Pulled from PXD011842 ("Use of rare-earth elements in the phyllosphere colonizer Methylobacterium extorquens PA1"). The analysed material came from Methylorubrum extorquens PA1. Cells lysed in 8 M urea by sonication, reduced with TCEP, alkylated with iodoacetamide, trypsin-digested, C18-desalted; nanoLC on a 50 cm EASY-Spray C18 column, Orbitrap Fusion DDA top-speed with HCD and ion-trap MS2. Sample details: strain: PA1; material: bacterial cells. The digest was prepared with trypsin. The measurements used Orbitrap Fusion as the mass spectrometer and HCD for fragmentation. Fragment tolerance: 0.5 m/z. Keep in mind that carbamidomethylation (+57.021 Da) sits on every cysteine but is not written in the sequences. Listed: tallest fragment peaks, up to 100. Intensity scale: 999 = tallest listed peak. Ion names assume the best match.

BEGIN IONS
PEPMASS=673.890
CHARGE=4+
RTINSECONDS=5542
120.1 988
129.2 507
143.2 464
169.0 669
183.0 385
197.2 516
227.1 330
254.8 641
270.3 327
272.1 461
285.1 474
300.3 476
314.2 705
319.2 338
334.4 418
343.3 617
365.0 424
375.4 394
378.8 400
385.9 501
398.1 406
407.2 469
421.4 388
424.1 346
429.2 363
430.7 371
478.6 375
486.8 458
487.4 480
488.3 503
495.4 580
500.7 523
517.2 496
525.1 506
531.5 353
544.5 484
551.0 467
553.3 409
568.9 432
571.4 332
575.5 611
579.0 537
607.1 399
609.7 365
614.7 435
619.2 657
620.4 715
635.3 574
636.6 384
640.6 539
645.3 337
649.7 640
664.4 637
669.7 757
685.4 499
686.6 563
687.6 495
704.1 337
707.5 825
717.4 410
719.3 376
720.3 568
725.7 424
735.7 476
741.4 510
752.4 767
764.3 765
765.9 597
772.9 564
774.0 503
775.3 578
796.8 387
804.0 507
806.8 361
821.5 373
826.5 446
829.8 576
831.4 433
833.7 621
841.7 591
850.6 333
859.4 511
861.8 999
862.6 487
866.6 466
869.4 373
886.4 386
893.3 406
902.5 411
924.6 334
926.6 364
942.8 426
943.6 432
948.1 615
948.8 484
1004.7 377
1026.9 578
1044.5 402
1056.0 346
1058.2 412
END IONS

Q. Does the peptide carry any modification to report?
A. No, none.

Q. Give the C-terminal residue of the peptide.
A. K, lysine.

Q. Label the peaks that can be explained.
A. 517.2 -> y4; 859.4 -> y7; 707.5 -> y13 2+; 948.1 -> y18 2+; 1004.7 -> y19 2+; 685.4 -> b6; 640.6 -> b12 2+; 869.4 -> b8 or y24 3+

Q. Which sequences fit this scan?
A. SLREQAIATPVLILSALGQVDDRVK
Estimated confidence: 90%

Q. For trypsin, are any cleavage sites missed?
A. 2 (after R3 and R23).